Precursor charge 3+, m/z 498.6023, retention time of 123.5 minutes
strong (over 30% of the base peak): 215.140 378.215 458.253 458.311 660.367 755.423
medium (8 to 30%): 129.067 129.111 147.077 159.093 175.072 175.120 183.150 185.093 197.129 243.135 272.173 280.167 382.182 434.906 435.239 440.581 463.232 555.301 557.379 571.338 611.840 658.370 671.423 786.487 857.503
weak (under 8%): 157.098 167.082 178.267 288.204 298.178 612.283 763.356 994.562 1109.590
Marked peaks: 147.08 a_2+ | 159.09 immonium W | 175.07 b_2+ | 175.12 y_1+ | 280.17 SPI-H2O internal | 288.20 y_2+ | 298.18 SPI internal | 440.58 y_11+++ | 458.31 y_4+ | 463.23 PIDH internal | 555.30 y_9++ | 557.38 y_5+ | 611.84 y_10++ | 660.37 y_11++ | 671.42 y_6+ | 763.36 PIDHWN internal | 857.50 y_7+ | 994.56 y_8+ | 1109.59 y_9+
Proposed peptides:
1. SSPIDHWNVGILR 99%
PTMs: none
Chemical formula: C67H104N20O19
Error: +4.3 ppm
Intensity explained: 36%
Backbone bonds with an ion: 10 of 12
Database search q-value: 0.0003
From protein: Probable transcriptional regulator protein, AraC family (RHE_PE00361, Q2K102)
Protein positions: 116-128
Stretches of unproven order: G10-I11

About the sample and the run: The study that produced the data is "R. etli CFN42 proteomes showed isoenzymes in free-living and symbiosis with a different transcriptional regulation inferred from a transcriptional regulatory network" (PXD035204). Sample species: Rhizobium etli CFN 42. The sample: strain: CFN42; material: bacteroids from root nodules; setting: symbiosis with Phaseolus vulgaris; time: 18 days post-inoculation. Cleaved with trypsin. Note that the data were acquired on LTQ with HCD fragmentation.